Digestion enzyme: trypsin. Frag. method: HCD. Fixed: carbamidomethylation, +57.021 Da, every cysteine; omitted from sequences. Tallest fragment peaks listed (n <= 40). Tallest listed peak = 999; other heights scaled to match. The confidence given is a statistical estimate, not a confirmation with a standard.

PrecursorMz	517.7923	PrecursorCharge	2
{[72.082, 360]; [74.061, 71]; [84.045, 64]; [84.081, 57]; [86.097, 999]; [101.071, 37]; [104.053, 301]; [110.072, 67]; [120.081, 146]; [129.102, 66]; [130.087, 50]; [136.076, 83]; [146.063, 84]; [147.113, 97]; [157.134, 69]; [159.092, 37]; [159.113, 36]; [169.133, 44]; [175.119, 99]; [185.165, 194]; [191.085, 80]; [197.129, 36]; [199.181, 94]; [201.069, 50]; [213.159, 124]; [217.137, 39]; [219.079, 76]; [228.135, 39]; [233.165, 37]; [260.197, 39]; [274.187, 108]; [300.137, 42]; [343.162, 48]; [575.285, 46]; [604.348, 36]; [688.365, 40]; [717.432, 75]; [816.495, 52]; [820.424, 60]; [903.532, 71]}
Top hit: MSVLNMVLK
Conf.: 0.99
PTMs: none
Molecular formula: C45H83N11O12S2
Mass error: +3.5 ppm
Explained intensity: 68%
Backbone bonds with an ion: 6 of 8
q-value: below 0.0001
Observed mass: 1033.570 Da
Peak assignments: y1 = 147.113 | y2 = 260.197 | y5 = 604.348 | y6 = 717.432 | y7 = 816.495 | y8 = 903.532 | b2 = 219.079 | y1-H2O = 129.102 | y1-NH3 = 130.087 | b2-H2O = 201.069 | b3-H2O = 300.137 | a2 = 191.085 | int VL-CO = 185.165 | int VL = 213.159 | int LN = 228.135 | V immonium = 72.082 | K-NH3 immonium = 84.081 | L/I immonium = 86.097 | M immonium = 104.053